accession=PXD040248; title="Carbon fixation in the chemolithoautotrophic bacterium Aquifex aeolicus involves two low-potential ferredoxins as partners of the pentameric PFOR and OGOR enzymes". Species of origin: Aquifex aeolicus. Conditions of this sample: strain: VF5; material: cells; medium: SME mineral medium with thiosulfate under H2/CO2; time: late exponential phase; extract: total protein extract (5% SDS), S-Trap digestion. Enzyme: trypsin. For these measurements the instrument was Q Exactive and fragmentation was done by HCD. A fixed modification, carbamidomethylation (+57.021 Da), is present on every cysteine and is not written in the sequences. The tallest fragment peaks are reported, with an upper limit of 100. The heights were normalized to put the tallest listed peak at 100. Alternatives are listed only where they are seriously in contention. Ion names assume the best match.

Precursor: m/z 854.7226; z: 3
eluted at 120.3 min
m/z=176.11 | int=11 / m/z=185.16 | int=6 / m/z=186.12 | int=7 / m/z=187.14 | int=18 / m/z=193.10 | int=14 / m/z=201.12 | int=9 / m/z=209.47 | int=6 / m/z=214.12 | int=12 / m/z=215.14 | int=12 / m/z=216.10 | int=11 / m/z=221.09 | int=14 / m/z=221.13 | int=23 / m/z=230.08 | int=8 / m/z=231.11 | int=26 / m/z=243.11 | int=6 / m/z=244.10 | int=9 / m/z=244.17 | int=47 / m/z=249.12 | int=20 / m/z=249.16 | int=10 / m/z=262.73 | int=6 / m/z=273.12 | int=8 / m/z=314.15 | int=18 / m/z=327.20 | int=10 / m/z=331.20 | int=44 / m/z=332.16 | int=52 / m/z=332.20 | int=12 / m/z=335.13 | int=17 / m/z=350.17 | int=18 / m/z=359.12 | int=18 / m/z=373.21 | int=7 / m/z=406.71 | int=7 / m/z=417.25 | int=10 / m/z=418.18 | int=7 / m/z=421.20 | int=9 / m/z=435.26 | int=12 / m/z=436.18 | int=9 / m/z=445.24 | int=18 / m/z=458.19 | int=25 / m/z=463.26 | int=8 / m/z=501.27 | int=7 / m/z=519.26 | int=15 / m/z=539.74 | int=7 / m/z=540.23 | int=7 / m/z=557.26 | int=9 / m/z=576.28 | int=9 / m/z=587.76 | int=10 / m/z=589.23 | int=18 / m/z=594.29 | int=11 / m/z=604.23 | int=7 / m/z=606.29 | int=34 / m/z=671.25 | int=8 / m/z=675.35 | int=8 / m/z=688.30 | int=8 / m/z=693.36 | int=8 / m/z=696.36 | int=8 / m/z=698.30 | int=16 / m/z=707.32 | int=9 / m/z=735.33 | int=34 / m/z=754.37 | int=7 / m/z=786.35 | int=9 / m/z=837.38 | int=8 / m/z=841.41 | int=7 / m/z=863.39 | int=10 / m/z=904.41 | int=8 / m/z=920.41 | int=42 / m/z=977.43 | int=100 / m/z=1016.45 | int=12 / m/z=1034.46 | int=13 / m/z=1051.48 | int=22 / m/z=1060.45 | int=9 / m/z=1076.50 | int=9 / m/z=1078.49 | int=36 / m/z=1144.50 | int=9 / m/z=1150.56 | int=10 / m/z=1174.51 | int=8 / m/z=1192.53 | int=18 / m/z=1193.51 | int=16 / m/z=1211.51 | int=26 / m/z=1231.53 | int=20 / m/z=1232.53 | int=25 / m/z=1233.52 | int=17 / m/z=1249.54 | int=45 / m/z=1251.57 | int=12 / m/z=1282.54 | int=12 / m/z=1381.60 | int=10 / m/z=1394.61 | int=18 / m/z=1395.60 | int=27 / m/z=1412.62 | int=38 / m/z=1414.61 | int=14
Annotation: 244.17 = y2 +PK | 331.20 = y3 +S | 519.26 = y5 +GM | 606.29 = y6 +S | 735.33 = y7 +E | 863.39 = y8 +Q | 920.41 = y9 +G | 977.43 = y10 +G | 1078.49 = y11 +T | 539.74 = y11(2+) | 1192.53 = y12 +N | 1249.54 = y13 +G | 1412.62 = y14 +Y | 249.12 = b2 +FT | 350.17 = b3 +T | 463.26 = b4 +I | 594.29 = b5 +M | 693.36 = b6 +V | 1051.48 = b9 +DNE | 1150.56 = b10 +V | 1174.51 = y12-H2O | 587.76 = y12-H2O(2+) | 1231.53 = y13-H2O | 1232.53 = y13-NH3 | 1394.61 = y14-H2O | 1395.60 = y14-NH3 | 698.30 = y14-NH3(2+) | 231.11 = b2-H2O | 332.16 = b3-H2O | 445.24 = b4-H2O | 576.28 = b5-H2O | 675.35 = b6-H2O | 904.41 = b8-H2O | 1034.46 = b9-NH3 | 221.13 = a2 | 435.26 = a4 | 187.14 = int. TI-CO | 193.10 = int. YG-CO | 215.14 = int. TI | 216.10 = int. NT | 221.09 = int. YG | 230.08 = int. DN | 243.11 = int. GGQ | 244.10 = int. NE | 273.12 = int. GNT | 335.13 = int. YGN | 359.12 = int. DNE | 436.18 = int. YGNT | 458.19 = int. VDNE
Possible peptides:
1. FTTIMVDNEVYGNTGGQESGMSPK | confident, 99%
Modified residues: none; Chemical formula: C108H168N28O40S2; Theoretical neutral mass: 2561.1414 Da; Error: +1.8 ppm; Intensity explained: 72%; Bond coverage: 18 of 23; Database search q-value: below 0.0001; Organism: Aquifex aeolicus; Measured neutral mass: 2561.146 Da